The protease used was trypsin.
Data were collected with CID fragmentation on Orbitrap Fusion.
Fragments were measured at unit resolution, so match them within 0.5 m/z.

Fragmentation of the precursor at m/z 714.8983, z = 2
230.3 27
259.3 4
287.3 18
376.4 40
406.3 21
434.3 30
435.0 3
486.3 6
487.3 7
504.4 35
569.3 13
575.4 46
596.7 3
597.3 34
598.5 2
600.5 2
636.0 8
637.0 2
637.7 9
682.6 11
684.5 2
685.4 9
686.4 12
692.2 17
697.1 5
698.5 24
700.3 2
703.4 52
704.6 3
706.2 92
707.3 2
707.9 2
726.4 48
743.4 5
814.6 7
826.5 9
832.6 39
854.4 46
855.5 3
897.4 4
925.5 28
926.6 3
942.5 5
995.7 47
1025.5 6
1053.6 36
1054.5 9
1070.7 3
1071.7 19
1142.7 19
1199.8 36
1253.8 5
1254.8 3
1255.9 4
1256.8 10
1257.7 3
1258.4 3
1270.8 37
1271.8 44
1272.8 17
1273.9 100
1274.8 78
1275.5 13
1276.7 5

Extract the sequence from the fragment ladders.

The precursor at m/z 714.8983, charge 2+, has a neutral mass of 1427.782 Da.

y ladder, starting at 19.018 for water plus a proton, read from the C-terminus:
y1 376.4: +357.4 = K(+229.16)
y2 504.4: +128.0 = Q
y3 575.4: +71.0 = A
y4 703.4: +128.0 = Q
y5 832.6: +129.2 = E
y6 995.7: +163.1 = Y
y7 1142.7: +147.0 = F
From the last y ion up to MH+: 286.1 = G with the terminal +229.16

b ladder, starting at 1.007 for a proton, read from the N-terminus:
b1 287.3: +286.3 = G with the terminal +229.16
b2 434.3: +147.0 = F
b3 597.3: +163.0 = Y
b4 726.4: +129.1 = E
b5 854.4: +128.0 = Q
b6 925.5: +71.1 = A
b7 1053.6: +128.1 = Q
The last b ion falls 357.2 short of MH+ minus water, which corresponds to K(+229.16)

[+229.1629]-GFYEQAQK[+229.1629] matches; calculated mass 1427.781 Da.

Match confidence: 0.99
Ions assigned: 376.4 y_1, 504.4 y_2, 575.4 y_3, 703.4 y_4, 832.6 y_5, 995.7 y_6, 1142.7 y_7, 287.3 b_1, 434.3 b_2, 597.3 b_3, 726.4 b_4, 854.4 b_5, 925.5 b_6, 1053.6 b_7, 487.3 y_2-NH3, 685.4 y_4-H2O, 686.4 y_4-NH3, 814.6 y_5-H2O, 259.3 a_1, 406.3 a_2, 569.3 a_3, 698.5 a_4, 826.5 a_5, 1025.5 a_7, 706.2 precursor-H2O++, 598.5 b_3 13C, 704.6 y_4 13C, 855.5 b_5 13C, 926.6 b_6 13C, 1054.5 b_7 13C